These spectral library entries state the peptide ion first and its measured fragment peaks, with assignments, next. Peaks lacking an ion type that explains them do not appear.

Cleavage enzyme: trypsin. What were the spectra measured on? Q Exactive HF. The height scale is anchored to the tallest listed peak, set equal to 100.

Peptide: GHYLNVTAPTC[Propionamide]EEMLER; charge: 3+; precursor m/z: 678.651
(167.092 9) [a2] (171.112 32) [internal-PT-CO] (175.118 35) [y1] (195.087 49) [b2] (199.107 22) [internal-PT] (304.161 20) [y2] (358.149 54) [b3] (384.195 24) [b7-H2O++]
(417.245 22) [y3] (433.137 11) [internal-C[Propionamide]EE] (471.233 22) [b4] (502.197 8) [internal-PTC[Propionamide]E] (548.283 43) [y4] (557.284 10) [a5] (580.756 13) [y9-H2O++] (585.275 64) [b5]
(589.760 54) [y9++] (667.324 8) [b6-NH3] (684.344 37) [b6] (767.382 25) [b7-H2O] (785.390 12) [b7] (806.368 49) [y6] (828.437 9) [a8] (838.417 23) [b8-H2O]
(856.428 29) [b8] (980.413 86) [y7] (1081.460 70) [y8] (1160.497 30) [y9-H2O] (1178.514 100) [y9] (1249.553 16) [y10]
Probability correct: 90%